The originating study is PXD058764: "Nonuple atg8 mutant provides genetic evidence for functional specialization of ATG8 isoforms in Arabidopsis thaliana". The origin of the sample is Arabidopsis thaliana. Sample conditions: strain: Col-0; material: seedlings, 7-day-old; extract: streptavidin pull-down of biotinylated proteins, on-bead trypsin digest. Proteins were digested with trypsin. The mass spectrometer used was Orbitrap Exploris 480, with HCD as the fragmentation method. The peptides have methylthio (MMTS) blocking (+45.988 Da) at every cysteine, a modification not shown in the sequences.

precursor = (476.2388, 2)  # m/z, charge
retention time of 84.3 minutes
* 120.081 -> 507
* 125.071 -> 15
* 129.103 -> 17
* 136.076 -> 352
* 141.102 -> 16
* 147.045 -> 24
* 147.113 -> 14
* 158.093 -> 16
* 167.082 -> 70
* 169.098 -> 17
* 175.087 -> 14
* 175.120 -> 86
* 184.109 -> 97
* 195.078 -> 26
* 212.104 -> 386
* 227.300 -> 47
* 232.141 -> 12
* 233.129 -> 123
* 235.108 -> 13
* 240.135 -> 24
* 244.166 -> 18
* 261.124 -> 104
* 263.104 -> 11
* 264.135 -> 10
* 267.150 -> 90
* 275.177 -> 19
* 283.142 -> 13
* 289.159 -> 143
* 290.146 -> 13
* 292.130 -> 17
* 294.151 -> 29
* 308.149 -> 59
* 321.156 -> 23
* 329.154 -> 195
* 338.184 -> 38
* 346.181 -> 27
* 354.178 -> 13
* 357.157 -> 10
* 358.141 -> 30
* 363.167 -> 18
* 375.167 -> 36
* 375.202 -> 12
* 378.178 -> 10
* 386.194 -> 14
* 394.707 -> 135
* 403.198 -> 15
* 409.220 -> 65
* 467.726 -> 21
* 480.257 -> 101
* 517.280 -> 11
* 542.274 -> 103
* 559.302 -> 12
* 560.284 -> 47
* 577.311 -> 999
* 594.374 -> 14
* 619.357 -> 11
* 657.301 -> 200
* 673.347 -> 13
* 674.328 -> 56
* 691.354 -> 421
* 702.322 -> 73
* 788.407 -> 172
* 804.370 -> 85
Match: YPNPAAYR
P(correct): 99%
PTMs: none; Elemental formula: C44H62N12O12; Monoisotopic mass: 950.4610 Da; Matched intensity: 67%; Bonds covered: 7 of 7; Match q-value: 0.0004; Neutral mass: 950.463 Da; Peptide ends: one end was not made by the enzyme
Matched peaks:
- 136.076: immonium Y
- 141.102: internal-PA-CO
- 158.093: y1-NH3
- 169.098: internal-PA
- 175.120: y1
- 184.109: internal-PN-CO
- 212.104: internal-PN
- 233.129: a2
- 235.108: internal-AY
- 240.135: internal-PAA
- 261.124: b2
- 283.142: internal-NPA
- 289.159: y5++
- 321.156: y2-NH3
- 338.184: y2
- 346.181: y6++
- 354.178: internal-NPAA
- 357.157: b3-H2O
- 358.141: b3-NH3
- 375.167: b3
- 386.194: y7-NH3++
- 394.707: y7++
- 403.198: internal-PAAY
- 409.220: y3
- 467.726: precursor-NH3++
- 480.257: y4
- 560.284: y5-NH3
- 577.311: y5
- 674.328: y6-NH3
- 691.354: y6
- 788.407: y7